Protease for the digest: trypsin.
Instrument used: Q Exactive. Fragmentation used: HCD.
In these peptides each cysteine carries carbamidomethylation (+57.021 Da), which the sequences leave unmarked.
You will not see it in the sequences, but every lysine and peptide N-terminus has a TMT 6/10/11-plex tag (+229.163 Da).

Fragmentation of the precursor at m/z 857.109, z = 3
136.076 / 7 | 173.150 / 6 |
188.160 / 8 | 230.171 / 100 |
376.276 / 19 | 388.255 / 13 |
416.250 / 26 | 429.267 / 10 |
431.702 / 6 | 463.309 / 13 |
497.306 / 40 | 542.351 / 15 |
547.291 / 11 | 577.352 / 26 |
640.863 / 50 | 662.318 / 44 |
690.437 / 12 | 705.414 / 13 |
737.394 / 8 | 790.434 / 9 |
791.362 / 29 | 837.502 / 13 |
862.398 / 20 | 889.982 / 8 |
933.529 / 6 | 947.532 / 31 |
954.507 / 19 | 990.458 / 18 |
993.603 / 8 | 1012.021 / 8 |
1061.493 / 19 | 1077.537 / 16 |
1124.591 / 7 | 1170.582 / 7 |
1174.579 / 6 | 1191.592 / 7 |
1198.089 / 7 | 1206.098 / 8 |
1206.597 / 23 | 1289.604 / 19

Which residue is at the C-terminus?
It is lysine (K).

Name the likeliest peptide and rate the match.
WMDEAQALDTADRFINSK - 99%

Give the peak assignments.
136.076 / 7 [n/a] | 173.150 / 6 [n/a] |
188.160 / 8 [n/a] | 230.171 / 100 [intact tag] |
376.276 / 19 [y1] | 388.255 / 13 [a1] |
416.250 / 26 [b1] | 429.267 / 10 [n/a] |
431.702 / 6 [n/a] | 463.309 / 13 [y2] |
497.306 / 40 [y6²⁺] | 542.351 / 15 [n/a] |
547.291 / 11 [b2] | 577.352 / 26 [y3] |
640.863 / 50 [y9²⁺] | 662.318 / 44 [b3] |
690.437 / 12 [y4] | 705.414 / 13 [n/a] |
737.394 / 8 [n/a] | 790.434 / 9 [y12²⁺] |
791.362 / 29 [b4] | 837.502 / 13 [y5] |
862.398 / 20 [b5] | 889.982 / 8 [y14²⁺] |
933.529 / 6 [n/a] | 947.532 / 31 [n/a] |
954.507 / 19 [y15²⁺] | 990.458 / 18 [b6] |
993.603 / 8 [y6] | 1012.021 / 8 [y16²⁺] |
1061.493 / 19 [b7] | 1077.537 / 16 [y17²⁺] |
1124.591 / 7 [n/a] | 1170.582 / 7 [n/a] |
1174.579 / 6 [b8] | 1191.592 / 7 [n/a] |
1198.089 / 7 [n/a] | 1206.098 / 8 [n/a] |
1206.597 / 23 [n/a] | 1289.604 / 19 [b9]

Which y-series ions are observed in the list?
y1, y2, y3, y4, y5, y6, y9, y12, y14, y15, y16 and y17.

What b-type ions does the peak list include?
b1, b2, b3, b4, b5, b6, b7, b8 and b9.

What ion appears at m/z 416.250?
Assignment for m/z 416.250: b1, i.e. the first residue (W), charge 1+.

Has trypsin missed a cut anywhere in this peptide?
1, after R13.